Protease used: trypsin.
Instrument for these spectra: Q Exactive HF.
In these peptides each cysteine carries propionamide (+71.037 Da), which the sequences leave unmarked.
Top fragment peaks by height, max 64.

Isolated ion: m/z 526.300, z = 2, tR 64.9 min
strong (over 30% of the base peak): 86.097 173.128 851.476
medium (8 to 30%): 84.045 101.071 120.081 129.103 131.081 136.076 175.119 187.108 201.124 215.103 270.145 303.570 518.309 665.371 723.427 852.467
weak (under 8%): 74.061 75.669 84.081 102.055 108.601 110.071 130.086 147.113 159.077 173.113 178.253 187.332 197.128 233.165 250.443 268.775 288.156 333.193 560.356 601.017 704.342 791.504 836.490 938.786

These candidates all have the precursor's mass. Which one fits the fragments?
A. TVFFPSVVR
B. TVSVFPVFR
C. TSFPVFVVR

Pick B, TVSVFPVFR.

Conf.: confident, 99%
Fragment assignments:
| m/z | ion |
|---|---|
| 175.119 | y1 |
| 518.309 | y4 |
| 665.371 | y5 |
| 333.193 | y5²⁺ |
| 851.476 | y7 |
| 201.124 | b2 |
| 288.156 | b3 |
| 270.145 | b3-H2O |
| 74.061 | a1 |
| 173.128 | a2 |
| 187.108 | int(VS) |
| 197.128 | int(PV) |
| 120.081 | imm F |